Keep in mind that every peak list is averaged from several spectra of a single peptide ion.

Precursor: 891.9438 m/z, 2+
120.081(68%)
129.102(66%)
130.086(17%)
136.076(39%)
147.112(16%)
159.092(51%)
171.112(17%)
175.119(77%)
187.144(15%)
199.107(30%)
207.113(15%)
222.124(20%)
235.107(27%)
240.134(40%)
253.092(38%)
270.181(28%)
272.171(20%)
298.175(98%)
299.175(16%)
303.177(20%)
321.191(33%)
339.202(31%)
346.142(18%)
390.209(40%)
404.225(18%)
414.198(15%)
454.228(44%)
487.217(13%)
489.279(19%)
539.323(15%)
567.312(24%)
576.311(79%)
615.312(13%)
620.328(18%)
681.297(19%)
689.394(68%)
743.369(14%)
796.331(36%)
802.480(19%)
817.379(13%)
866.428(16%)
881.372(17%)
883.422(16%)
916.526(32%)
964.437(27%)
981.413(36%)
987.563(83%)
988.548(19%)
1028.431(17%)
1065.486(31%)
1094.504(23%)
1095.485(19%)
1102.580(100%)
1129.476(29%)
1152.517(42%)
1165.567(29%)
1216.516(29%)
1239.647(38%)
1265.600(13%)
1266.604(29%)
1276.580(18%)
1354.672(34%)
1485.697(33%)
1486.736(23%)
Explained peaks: 171.112 [a2], 175.119 [y1], 199.107 [b2], 253.092 [int DH], 270.181 [a3], 298.175 [b3], 299.175 [int ANI], 303.177 [y2], 346.142 [int VMD], 390.209 [y3], 414.198 [int DANI], 489.279 [y4], 576.311 [y5], 620.328 [y11++], 681.297 [b6], 689.394 [y6], 743.369 [y13++], 796.331 [b7], 802.480 [y7], 883.422 [precursor-NH3++], 916.526 [y8], 981.413 [b9], 987.563 [y9], 1094.504 [b10], 1102.580 [y10], 1239.647 [y11], 1276.580 [b12-H2O], 1354.672 [y12], 1485.697 [y13]
Proposed peptides:
  [Formyl]-AVVMDHDANIISVSQR [very high, 99%]
Modifications: formylation on the N-terminus | Chemical formula: C74H123N23O26S | Monoisotopic mass: 1781.8730 Da | Explained intensity: 54% | Order taken from the database: A1-V2

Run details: This one is from Escherichia coli. Peptide fragmentation: HCD.